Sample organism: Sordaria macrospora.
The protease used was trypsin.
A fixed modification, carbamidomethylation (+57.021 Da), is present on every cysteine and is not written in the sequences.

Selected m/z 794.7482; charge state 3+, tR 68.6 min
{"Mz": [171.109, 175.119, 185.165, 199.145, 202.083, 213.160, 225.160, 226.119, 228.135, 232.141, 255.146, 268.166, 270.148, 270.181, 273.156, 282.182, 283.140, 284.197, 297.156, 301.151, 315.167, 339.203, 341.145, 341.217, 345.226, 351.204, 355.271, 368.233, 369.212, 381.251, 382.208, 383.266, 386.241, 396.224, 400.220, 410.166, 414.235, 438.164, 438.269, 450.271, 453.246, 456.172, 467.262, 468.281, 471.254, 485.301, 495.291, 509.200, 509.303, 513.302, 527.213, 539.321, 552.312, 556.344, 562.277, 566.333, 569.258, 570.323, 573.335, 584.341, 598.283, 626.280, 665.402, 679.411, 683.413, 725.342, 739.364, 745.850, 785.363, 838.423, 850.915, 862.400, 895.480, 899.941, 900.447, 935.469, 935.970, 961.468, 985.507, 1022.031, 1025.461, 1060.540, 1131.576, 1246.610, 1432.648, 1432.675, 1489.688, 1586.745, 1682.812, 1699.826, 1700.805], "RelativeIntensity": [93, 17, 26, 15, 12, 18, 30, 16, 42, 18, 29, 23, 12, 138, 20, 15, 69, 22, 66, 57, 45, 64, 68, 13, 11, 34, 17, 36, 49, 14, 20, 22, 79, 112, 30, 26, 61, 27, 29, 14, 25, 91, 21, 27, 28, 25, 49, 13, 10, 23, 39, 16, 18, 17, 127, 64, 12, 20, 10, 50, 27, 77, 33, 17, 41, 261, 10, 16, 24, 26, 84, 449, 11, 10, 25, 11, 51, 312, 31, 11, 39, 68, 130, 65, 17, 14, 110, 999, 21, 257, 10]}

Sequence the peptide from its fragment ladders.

Precursor neutral mass is 2381.223 Da (m/z 794.7482, charge state 3+).

Reading from the C-terminal end, the y series starts at water plus a proton (19.018):
y1 175.119: +156.101 = R
y2 232.141: +57.022 = G
y3 345.226: +113.085 = L/I
y5 562.277: +217.051 = a gap that may be C(+57.02) + G (this step gives no order)
y6 725.342: +163.065 = Y
y7 862.400: +137.058 = H
y8 961.468: +99.068 = V
y9 1060.540: +99.072 = V
y10 1131.576: +71.036 = A
y11 1246.610: +115.034 = D
y? 1432.675: +186.065 = a gap that may be W, or A + D, or E + G (this step gives no order)
y? 1489.688: +57.013 = G
y? 1586.745: +97.057 = P
y? 1699.826: +113.081 = L/I
MH+ exceeds the last y ion by 682.40, corresponding to a stretch of undetermined residues

b fragments, read from the N-terminus, starting with one proton (1.007):
b? 228.135: +227.128 = a gap that may be A + R, or L/I + N, or Q + V (this step gives no order)
b? 315.167: +87.032 = S
b? 414.235: +99.068 = V
b? 513.302: +99.067 = V
b? 584.341: +71.039 = A
b? 683.413: +99.072 = V

Partial sequence: {227.128}SVVAVLPG{186.065}DAVVHY{217.051}LGR. L = Leu or Ile.

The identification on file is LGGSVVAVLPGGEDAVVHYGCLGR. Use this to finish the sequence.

LGG accounts for the 227.128 gap (calc. 227.127).
GE accounts for the 186.065 gap (calc. 186.064).
GC[Carbamidomethyl] accounts for the 217.051 gap (calc. 217.052).
Total: 2381.216 Da calculated, 2381.223 Da from the precursor.

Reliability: near certain, 99%
Peak identities:
175.12 y1+
232.14 y2+
345.23 y3+
562.28 y5+
725.34 y6+
862.40 y7+
961.47 y8+
1060.54 y9+
1131.58 y10+
1246.61 y11+
1432.68 y13+
1489.69 y14+
1586.75 y15+
1699.83 y16+
935.47 y18++
228.14 b3+
315.17 b4+
414.24 b5+
513.30 b6+
584.34 b7+
683.41 b8+
785.36 y15-NH3++
1682.81 y16-NH3+
297.16 b4-H2O+
396.22 b5-H2O+
495.29 b6-H2O+
566.33 b7-H2O+
665.40 b8-H2O+
386.24 a5+
556.34 a7+
185.17 int(VL-CO)
199.15 int(VV)
202.08 int(GGS)
213.16 int(VL)
268.17 int(LPG)
270.18 int(VVA)
284.20 int(AVL)
301.15 int(GGSV)
341.15 int(PGGE)
381.25 int(AVLP)
383.27 int(VAVL)
456.17 int(PGGED)
527.21 int(PGGEDA)